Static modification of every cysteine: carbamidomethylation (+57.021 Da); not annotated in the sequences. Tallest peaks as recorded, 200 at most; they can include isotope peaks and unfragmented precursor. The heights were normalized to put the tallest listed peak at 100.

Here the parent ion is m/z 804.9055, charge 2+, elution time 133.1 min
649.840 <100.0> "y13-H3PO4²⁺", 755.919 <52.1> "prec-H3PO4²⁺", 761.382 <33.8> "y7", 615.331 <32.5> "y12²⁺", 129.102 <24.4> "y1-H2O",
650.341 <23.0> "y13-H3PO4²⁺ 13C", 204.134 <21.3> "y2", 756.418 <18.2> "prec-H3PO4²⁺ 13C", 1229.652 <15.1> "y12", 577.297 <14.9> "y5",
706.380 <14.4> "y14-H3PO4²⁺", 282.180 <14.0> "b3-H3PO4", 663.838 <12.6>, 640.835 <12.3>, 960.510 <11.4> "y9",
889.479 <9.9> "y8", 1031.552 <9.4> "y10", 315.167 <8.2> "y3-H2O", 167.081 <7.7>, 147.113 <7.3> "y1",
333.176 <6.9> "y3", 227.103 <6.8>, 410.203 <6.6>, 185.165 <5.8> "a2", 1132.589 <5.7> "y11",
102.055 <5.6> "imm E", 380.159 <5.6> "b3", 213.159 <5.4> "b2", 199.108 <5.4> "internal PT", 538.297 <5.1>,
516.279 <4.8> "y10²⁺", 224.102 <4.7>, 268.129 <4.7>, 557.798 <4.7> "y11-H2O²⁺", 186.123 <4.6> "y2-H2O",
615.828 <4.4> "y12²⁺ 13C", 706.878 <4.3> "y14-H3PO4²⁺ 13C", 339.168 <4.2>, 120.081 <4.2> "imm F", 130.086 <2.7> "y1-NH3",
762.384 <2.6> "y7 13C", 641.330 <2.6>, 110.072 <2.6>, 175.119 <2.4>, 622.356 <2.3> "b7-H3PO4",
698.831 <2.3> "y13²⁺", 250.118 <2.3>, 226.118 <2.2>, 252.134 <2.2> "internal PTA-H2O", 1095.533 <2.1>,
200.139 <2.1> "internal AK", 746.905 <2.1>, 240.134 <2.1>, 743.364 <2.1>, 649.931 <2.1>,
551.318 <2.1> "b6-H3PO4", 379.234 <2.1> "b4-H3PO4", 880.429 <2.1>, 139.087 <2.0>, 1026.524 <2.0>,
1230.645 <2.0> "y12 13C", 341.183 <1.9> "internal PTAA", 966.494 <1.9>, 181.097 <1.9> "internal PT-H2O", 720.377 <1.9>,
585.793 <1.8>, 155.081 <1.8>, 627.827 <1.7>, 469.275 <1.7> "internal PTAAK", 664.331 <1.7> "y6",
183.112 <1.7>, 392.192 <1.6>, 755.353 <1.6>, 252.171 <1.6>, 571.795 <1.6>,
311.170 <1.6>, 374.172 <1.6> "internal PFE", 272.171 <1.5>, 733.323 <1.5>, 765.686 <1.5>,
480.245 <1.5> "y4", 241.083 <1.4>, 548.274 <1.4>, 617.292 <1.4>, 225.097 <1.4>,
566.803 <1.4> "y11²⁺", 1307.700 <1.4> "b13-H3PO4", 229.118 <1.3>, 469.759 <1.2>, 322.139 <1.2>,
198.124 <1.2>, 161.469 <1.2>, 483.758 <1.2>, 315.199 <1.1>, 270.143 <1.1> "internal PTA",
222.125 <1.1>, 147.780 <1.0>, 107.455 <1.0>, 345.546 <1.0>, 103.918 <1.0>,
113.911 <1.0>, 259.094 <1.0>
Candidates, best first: {"VLS(ph)PTAAKPSPFEGK": "high, 99%"}
Modified residues: phosphorylation on S3
Formula: C70H114N17O24P
Calculated mass: 1607.7960 Da
Error: +0.3 ppm
Species: Homo sapiens
Measured neutral mass: 1607.796 Da
Order not shown by the fragments: V1-L2

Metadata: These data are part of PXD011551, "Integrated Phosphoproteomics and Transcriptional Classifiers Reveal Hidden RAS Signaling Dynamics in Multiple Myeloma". The origin of the sample is Homo sapiens. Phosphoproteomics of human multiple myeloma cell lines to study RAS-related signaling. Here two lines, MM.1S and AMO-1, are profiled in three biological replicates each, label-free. Cleaved with trypsin. Instrument: Q Exactive Plus, HCD.